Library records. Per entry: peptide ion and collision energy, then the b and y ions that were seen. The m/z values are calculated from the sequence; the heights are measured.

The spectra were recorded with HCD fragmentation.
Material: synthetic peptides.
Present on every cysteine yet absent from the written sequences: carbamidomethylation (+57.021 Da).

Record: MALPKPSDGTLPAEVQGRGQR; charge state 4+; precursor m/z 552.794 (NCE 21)
203.08 12 b2
316.17 8 b3
366.53 27 y10^3
400.73 1 y7^2
404.23 4 y11^3
420.72 1 b8^2
449.23 1 b9^2
465.25 1 y8^2
499.75 4 b10^2
500.77 3 y9^2
549.29 100 y10^2
556.29 4 b11^2
556.62 2 y16^3
599.32 2 y17^3
605.84 5 y11^2
631.67 36 y18^3
656.36 1 y12^2
669.36 27 y19^3
678.69 1 b20^3
684.87 3 y13^2
693.04 24 y20^3
742.38 1 y14^2
785.90 1 y15^2
834.43 8 y16^2
840.43 1 b8
897.45 1 b9
898.47 1 y17^2
998.50 9 b10
1111.58 4 b11

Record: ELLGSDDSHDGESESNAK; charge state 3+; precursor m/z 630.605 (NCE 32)
147.11 10 y1
218.15 8 y2
243.13 28 b2
332.19 4 y3
356.22 1 b3
419.22 9 y4
537.23 10 y10^2
548.27 2 y5
580.74 11 y11^2
635.30 8 y6
638.26 11 y12^2
695.77 14 y13^2
739.29 28 y14^2
764.34 2 y7
767.80 100 y15^2
821.36 12 y8
824.34 45 y16^2
880.88 2 y17^2
936.39 15 y9
1073.45 5 y10
1160.48 3 y11

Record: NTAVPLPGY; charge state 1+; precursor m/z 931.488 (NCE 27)
182.08 1 y1
216.10 17 b2
239.10 1 y2
287.14 24 b3
336.16 100 y3
386.20 23 b4
449.24 2 y4
483.26 5 b5
546.29 36 y5
596.34 6 b6
645.36 3 y6
693.39 1 b7
716.40 1 y7
750.41 1 b8

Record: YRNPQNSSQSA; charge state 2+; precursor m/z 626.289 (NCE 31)
177.09 79 y2
305.15 14 y3
320.17 38 b2
330.17 5 b5^2
387.19 15 b6^2
392.18 7 y4
430.70 30 b7^2
434.21 61 b3
474.22 15 b8^2
479.21 4 y5
531.27 8 b4
538.25 17 b9^2
581.77 19 b10^2
593.25 3 y6
659.33 100 b5
773.37 99 b6
818.36 13 y8
860.40 64 b7
932.41 4 y9
947.43 92 b8
1075.49 91 b9

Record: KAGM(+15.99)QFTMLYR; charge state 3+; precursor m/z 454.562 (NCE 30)
175.12 31 y1
200.14 2 b2
202.60 4 b4^2
257.16 2 b3
266.63 4 b5^2
338.18 38 y2
390.69 8 b7^2
404.20 11 b4
451.27 75 y3
532.25 43 b5
582.31 100 y4
679.32 14 b6
683.35 97 y5
780.37 8 b7
830.42 12 y6
911.41 2 b8

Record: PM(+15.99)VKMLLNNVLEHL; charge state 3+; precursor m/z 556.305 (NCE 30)
132.10 12 y1
245.10 29 b2
256.15 3 y4^2
269.16 76 y2
344.16 13 b3
358.70 12 b6^2
398.20 33 y3
415.24 16 b7^2
472.26 23 b4
476.27 5 y8^2
511.29 100 y4
529.28 37 b9^2
578.81 16 b10^2
603.30 13 b5
610.36 37 y5
662.38 9 y11^2
699.88 5 b12^2
711.91 15 y12^2
716.38 24 b6
724.40 41 y6
768.41 6 b13^2
785.43 21 y13^2
829.47 15 b7
838.44 47 y7
943.51 5 b8
951.53 10 y8
1057.55 4 b9
1195.65 5 y10

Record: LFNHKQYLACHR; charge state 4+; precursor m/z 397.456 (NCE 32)
156.59 3 y2^2
175.12 25 y1
236.61 5 y3^2
261.16 2 b2
272.13 6 y4^2
312.18 19 y2
328.67 5 y5^2
384.71 2 b6^2
404.87 5 y9^3
410.20 5 y6^2
442.89 5 y10^3
466.24 4 b7^2
472.21 44 y3
491.91 5 y11^3
512.26 1 b4
538.28 7 y8^2
543.25 100 y4
606.81 12 y9^2
656.33 31 y5
663.83 4 y10^2
768.42 1 b6
819.39 19 y6
947.45 13 y7
1075.55 4 y8

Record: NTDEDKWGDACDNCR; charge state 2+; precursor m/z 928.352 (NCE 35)
175.12 14 y1
216.10 33 b2
331.12 6 b3
335.15 6 y2
449.19 52 y3
460.17 7 b4
564.22 8 y4
575.19 9 b5
641.26 11 y10^2
698.77 5 y11^2
703.29 3 b6
724.25 13 y5
763.29 4 y12^2
795.29 72 y6
820.81 2 y13^2
889.37 8 b7
910.31 16 y7
967.34 100 y8
1061.42 3 b9
1153.41 87 y9
1281.51 18 y10
1396.54 9 y11
1525.58 3 y12
1640.61 4 y13

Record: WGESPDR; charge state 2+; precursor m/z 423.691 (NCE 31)
175.12 38 y1
237.62 1 y4^2
244.11 7 b2
290.15 3 y2
373.15 2 b3
387.20 31 y3
474.23 54 y4
603.27 30 y5
660.29 100 y6

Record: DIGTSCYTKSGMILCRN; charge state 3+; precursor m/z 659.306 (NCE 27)
133.06 11 y1
229.12 18 b2
281.64 1 y4^2
286.14 6 b3
289.16 1 y2
338.18 2 y5^2
387.19 3 b4
449.19 7 y3
539.78 3 y9^2
562.28 15 y4
590.30 4 y10^2
671.83 5 y11^2
675.36 10 y5
751.85 7 y12^2
795.37 21 y13^2
806.40 3 y6
845.89 10 y14^2
863.42 3 y7
874.40 100 y15^2
950.45 5 y8
1170.51 1 b11
1301.55 2 b12

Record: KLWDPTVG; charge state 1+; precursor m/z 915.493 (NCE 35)
175.11 5 y2
242.19 14 b2
276.16 6 y3
373.21 59 y4
428.27 34 b3
488.24 8 y5
543.29 100 b4
640.35 2 b5
674.31 1 y6
741.39 5 b6
787.40 1 y7
840.46 11 b7

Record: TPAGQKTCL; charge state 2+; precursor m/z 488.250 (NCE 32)
132.10 19 y1
199.11 29 b2
270.14 10 b3
292.13 15 y2
393.18 8 y3
422.70 6 b8^2
437.73 100 y8^2
521.28 19 y4
583.32 7 b6
649.33 7 y5
706.36 49 y6
777.39 60 y7
874.45 15 y8